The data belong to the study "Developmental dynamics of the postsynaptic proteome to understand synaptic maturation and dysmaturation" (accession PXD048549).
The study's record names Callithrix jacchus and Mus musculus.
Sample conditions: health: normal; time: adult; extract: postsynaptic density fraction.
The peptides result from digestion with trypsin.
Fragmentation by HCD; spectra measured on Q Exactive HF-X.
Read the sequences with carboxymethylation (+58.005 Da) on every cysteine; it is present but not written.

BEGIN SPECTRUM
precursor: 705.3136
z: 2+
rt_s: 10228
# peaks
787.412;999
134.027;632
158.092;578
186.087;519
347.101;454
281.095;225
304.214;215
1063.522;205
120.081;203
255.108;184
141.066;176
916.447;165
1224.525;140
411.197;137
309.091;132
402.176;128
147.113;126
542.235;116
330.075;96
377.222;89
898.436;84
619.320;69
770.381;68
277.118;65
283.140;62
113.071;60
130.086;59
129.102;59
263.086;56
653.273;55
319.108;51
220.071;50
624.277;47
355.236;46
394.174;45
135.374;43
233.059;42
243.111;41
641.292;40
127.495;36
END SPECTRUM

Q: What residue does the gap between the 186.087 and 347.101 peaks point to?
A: Peak-to-peak difference 161.014; matches cysteine (C) with carboxymethylation, residue mass 161.015.

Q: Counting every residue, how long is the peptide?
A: 12 residues in total.

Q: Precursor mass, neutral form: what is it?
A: Take the m/z, subtract 1.00728, multiply what remains by 2, and you get 1408.613 Da.

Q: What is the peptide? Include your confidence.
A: NACFEPANQMVK, probability 99%

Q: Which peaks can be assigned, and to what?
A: 147.11 = y1+, 377.22 = y3+, 619.32 = y5+, 787.41 = y7+, 916.45 = y8+, 1063.52 = y9+, 1224.53 = y10+, 186.09 = b2+, 347.10 = b3+, 129.10 = y1-H2O+, 130.09 = y1-NH3+, 770.38 = y7-NH3+, 898.44 = y8-H2O+, 330.08 = b3-NH3+, 158.09 = a2+, 319.11 = a3+, 233.06 = AC internal, 277.12 = FE internal, 281.10 = CF-CO internal, 283.14 = PAN internal, 309.09 = CF internal, 411.20 = PANQ internal, 542.24 = PANQM internal, 120.08 = immonium F

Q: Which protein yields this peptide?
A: Tubulin alpha-1A chain (Tuba1a, P68369, Mus musculus), residues 293 to 304; the same sequence is also encoded elsewhere (other genes: 13).

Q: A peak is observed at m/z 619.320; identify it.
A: Ion: y5+. m/z: 619.320. Corresponds to the last 5 residues (NQMVK), charge 1+.

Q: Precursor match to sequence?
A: The theoretical m/z is 705.3130, which gives an error of +0.8 ppm.

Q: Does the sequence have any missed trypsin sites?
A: Zero.